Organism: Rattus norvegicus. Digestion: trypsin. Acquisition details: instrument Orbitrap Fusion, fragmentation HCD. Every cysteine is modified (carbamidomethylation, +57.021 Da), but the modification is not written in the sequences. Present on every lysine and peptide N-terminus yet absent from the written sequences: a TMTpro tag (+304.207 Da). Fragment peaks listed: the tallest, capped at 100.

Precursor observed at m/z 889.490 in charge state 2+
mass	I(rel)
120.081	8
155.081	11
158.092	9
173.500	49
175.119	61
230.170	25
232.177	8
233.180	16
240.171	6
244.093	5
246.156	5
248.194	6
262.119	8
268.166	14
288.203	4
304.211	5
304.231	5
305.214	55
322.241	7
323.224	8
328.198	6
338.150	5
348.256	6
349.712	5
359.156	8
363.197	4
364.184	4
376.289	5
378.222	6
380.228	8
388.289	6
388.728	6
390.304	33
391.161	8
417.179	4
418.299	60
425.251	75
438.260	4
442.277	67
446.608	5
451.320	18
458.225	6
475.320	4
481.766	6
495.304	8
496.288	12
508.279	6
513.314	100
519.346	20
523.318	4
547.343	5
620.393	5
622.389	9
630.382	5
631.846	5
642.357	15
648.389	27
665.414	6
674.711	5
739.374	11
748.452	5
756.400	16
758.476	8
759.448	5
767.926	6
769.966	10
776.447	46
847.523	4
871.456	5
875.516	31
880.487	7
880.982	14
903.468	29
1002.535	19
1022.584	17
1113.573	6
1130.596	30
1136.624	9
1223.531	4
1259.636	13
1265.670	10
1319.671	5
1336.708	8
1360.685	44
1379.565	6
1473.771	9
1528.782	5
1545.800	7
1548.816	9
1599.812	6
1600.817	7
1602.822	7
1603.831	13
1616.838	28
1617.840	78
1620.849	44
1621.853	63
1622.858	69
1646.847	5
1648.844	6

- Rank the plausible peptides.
  1. LTEQVFNEAPGIR: 0.99

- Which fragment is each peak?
  y5	513.314
y4-NH3	425.251
y4	442.277
y1	175.119
b1	418.299
cleaved tag	305.214
b4	776.447
y12	1360.685
a1	390.304
b5	875.516
y10	1130.596
y8	903.468
b3	648.389
b2	519.346
y9	1002.535
b6	1022.584
y7	756.400
y6	642.357
PGI internal	268.166
p-NH3(2+)	880.982
y11	1259.636
y5-NH3	496.288
y7-NH3	739.374
PG internal	155.081
b8	1265.670
b7	1136.624
y1-NH3	158.092
FNE internal	391.161
TEQ internal	359.156
imm F	120.081
b9	1336.708
FN internal	262.119
p-H2O(2+)	880.487
TEQV internal	458.225
y3-NH3	328.198
y10-NH3	1113.573
NE internal	244.093
b3-H2O	630.382
a4	748.452
a3	620.393
b9-NH3	1319.671
a5	847.523
y2	288.203

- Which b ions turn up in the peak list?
  b1, b2, b3, b4, b5, b6, b7, b8 and b9.

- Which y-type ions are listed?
  y1, y2, y4, y5, y6, y7, y8, y9, y10, y11 and y12.

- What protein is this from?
  Alanine aminotransferase 1 (Gpt, P25409), residues 392 to 404.